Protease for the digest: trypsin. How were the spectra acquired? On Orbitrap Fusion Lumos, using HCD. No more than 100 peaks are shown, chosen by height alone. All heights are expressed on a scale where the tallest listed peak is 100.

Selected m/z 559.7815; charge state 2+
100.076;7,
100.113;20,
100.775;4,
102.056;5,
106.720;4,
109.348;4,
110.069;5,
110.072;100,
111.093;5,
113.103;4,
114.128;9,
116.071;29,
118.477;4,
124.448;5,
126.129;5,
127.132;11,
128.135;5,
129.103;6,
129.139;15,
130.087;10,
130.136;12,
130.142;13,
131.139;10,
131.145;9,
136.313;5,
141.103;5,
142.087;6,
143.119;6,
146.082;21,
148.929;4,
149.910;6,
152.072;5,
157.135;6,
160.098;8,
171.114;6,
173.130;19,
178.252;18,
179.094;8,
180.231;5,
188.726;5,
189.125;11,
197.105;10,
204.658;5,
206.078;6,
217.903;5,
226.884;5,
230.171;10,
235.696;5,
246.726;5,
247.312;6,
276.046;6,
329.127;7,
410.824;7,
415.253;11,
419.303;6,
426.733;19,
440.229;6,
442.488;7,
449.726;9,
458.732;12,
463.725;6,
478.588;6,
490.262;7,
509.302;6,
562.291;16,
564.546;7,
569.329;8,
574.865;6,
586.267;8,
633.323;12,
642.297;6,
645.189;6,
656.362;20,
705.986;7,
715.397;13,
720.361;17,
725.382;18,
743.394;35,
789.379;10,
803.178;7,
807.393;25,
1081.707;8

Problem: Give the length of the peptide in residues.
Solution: Length: 10 residues.

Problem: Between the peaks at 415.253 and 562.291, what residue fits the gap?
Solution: The residue matching the gap of 147.038 is methionine (M) with oxidation, residue mass 147.035.

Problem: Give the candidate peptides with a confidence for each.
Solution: [+229.1629]-GGAM[+15.9949]ASSHVG [98%]

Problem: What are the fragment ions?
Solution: 110.072 [immonium H] | 743.394 [b7-CH4SO] | 807.393 [b7] | 656.362 [b6-CH4SO] | 720.361 [b6] | 562.291 [b4] | 129.139 [reporter ion] | 130.142 [reporter ion] | 633.323 [b5] | 130.136 [reporter ion] | 415.253 [b3] | 127.132 [reporter ion] | 789.379 [b7-H2O] | 131.139 [reporter ion] | 230.171 [tag ion] | 131.145 [reporter ion] | 569.329 [b5-CH4SO] | 463.725 [b8-H2O++] | 128.135 [reporter ion] | 126.129 [reporter ion]

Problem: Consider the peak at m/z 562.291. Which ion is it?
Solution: Ion b4 is the peak at m/z 562.291: the first 4 residues (GGAM), charge 1+.

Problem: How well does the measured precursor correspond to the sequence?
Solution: The deviation from the calculated m/z of 559.7767 is +8.5 ppm.

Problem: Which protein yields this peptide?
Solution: UPF0210 protein Dhaf_1127 (Dhaf_1127, B8FZW3), residues 320 to 329.